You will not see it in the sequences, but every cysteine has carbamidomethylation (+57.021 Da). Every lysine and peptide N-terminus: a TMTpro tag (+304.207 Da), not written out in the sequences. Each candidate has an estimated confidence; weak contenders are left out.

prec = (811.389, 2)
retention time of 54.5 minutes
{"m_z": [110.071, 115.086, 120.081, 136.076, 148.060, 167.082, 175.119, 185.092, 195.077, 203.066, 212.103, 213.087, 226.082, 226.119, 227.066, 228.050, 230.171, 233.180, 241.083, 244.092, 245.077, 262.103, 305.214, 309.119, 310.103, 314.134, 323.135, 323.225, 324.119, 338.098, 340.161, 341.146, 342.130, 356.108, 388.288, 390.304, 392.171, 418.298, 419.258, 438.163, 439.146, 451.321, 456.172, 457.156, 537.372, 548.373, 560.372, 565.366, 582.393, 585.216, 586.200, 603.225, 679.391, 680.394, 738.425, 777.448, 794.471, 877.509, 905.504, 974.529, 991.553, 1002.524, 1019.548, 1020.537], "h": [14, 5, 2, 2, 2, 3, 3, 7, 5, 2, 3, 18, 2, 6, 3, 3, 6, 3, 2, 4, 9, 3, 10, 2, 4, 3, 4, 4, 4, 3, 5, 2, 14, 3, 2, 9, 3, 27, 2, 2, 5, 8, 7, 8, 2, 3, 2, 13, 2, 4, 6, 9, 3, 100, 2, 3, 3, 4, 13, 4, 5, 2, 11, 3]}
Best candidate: IFDPQNPDENE
Estimated probability: 99%
Close rivals: none
PTMs: only the fixed ones
Formula: C64[13C]7H105N15[15N]2O26
Calculated mass: 1620.7592 Da
Intensity explained: 71%
Source protein: Crk-like protein (CRKL, P46109)
Position in protein: 293-303
Fragment assignments: imm F (120.081), y1 (148.060), DP-CO internal (185.092), NP internal (212.103), DP internal (213.087), PQ internal (226.119), y2-H2O (244.092), y2-NH3 (245.077), y2 (262.103), intact tag (305.214), PDE-H2O internal (324.119), PQN internal (340.161), DPQ internal (341.146), PDE internal (342.130), a1 (390.304), b1 (418.298), NPDE internal (456.172), a2 (537.372), b2 (565.366), y5-H2O (585.216), y5-NH3 (586.200), y5 (603.225), b3 (680.394), b4 (777.448), a5 (877.509), b5 (905.504), a6 (991.553), b6-NH3 (1002.524), b6 (1019.548)

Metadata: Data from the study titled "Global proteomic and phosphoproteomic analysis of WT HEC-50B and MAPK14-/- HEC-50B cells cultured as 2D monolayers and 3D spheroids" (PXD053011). Organism(s): Homo sapiens. Experimental condition: strain: HEC-50B; material: cells; time: 12 days culture; extract: phosphopeptides (Fe-NTA enrichment); mixed conditions: wild type and MAPK14 knockout, 2D monolayer and 3D spheroid; fraction: 1. The proteins underwent trypsin digestion. Acquisition details: instrument Orbitrap Exploris 480, fragmentation HCD.